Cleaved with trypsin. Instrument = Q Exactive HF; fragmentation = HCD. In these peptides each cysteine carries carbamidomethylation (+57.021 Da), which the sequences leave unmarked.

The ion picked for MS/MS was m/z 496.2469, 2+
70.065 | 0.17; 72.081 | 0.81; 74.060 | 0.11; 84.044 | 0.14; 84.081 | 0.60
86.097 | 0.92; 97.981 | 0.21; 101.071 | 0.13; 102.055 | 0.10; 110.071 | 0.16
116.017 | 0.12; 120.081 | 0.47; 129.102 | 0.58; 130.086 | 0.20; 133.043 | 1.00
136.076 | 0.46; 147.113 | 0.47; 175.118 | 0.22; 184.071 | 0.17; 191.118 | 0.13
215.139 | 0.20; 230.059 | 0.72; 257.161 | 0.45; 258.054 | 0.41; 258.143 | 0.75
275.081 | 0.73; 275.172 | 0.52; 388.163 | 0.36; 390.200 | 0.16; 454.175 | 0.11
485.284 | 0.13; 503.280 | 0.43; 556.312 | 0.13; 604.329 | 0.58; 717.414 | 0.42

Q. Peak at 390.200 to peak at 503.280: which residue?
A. The gap amounts to 113.080; the matching residue is leucine or isoleucine (L/I) at residue mass 113.084.

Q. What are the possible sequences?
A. CNLTLDQK
P(correct): 99%

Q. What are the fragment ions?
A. y1 at 147.113 | y2 at 275.172 | y3 at 390.200 | y4 at 503.280 | y5 at 604.329 | y6 at 717.414 | b2 at 275.081 | b3 at 388.163 | y1-H2O at 129.102 | y1-NH3 at 130.086 | y2-H2O at 257.161 | y2-NH3 at 258.143 | b2-NH3 at 258.054 | a1 at 133.043 | int. LT at 215.139 | imm T at 74.060 | imm Q-NH3 at 84.044 | imm K-NH3 at 84.081 | imm L/I at 86.097 | imm Q at 101.071

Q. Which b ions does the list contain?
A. b2 and b3.

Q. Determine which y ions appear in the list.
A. y1, y2, y3, y4, y5 and y6.

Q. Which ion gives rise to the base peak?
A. Identity of m/z 133.043: a1 - the first residue (C), charge 1+, minus CO.

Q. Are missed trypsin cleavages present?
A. Missed sites: 0.